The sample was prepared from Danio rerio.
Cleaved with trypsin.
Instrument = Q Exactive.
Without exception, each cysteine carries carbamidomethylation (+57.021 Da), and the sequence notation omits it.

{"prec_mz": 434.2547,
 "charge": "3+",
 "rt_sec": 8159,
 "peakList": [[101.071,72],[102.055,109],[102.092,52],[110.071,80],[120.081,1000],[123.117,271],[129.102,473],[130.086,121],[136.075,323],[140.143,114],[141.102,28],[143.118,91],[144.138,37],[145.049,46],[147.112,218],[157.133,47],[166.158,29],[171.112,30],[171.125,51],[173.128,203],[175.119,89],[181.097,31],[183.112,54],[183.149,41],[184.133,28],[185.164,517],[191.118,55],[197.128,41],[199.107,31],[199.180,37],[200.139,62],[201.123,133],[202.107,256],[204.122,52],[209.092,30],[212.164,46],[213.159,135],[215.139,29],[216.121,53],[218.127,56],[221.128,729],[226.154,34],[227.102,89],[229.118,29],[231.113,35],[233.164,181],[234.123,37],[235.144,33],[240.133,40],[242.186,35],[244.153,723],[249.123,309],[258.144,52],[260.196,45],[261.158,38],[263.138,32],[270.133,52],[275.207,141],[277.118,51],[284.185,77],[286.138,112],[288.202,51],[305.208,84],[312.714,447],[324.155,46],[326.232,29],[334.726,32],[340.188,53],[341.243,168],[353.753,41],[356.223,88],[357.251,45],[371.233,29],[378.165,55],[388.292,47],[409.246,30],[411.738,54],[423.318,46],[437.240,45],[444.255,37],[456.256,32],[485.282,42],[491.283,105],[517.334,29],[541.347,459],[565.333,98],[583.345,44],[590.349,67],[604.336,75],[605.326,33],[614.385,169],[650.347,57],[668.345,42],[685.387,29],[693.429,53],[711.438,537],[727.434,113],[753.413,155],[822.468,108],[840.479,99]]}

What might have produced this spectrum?
LVTFEPPEIKK 99%

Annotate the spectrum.
147.11 y1 | 275.21 y2 | 388.29 y3 | 517.33 y4 | 614.39 y5 | 711.44 y6 | 356.22 y6²⁺ | 840.48 y7 | 213.16 b2 | 129.10 y1-H2O | 130.09 y1-NH3 | 693.43 y6-H2O | 822.47 y7-H2O | 411.74 y7-H2O²⁺ | 185.16 a2 | 324.16 EPP internal | 340.19 PEI internal | 378.17 TFE internal | 437.24 PPEI internal | 565.33 PPEIK internal | 102.06 E immonium | 120.08 F immonium